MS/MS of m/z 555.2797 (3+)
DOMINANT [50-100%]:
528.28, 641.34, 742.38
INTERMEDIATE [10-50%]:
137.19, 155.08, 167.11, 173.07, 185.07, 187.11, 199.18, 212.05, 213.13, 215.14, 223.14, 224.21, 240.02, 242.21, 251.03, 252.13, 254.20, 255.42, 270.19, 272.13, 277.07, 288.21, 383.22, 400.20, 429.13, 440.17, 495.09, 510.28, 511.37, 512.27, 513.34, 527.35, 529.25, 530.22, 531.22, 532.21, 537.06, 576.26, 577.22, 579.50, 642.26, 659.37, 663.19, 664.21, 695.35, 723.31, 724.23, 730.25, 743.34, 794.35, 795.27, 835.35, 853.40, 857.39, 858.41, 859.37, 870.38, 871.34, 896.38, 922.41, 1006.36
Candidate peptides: {"K(+8)YEM(ox)FAQTLQQSR(+10)": 0.99}
Molecular formula: C59[13C]12H112N14[15N]6O23S
Precursor mass error: +1.1 ppm
Explained intensity: 47%
Residues the ladder does not order: K1-E3
Assigned peaks:
167.11 → y1-H2O
185.07 → y1
215.14 → b3^2
272.13 → y2
400.20 → y3
429.13 → b3
510.28 → y4-H2O
528.28 → y4
529.25 → y4 isotope
576.26 → b4
577.22 → b4 isotope
641.34 → y5
642.26 → y5 isotope
695.35 → a5
723.31 → b5
724.23 → b5 isotope
742.38 → y6
743.34 → y6 isotope
794.35 → b6
870.38 → y7
871.34 → y7 isotope
922.41 → b7

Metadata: The sample was sourced from Homo sapiens. Tandem mass spectra were obtained on Orbitrap Fusion. Fragment masses are of low resolution, good to about 0.5 m/z.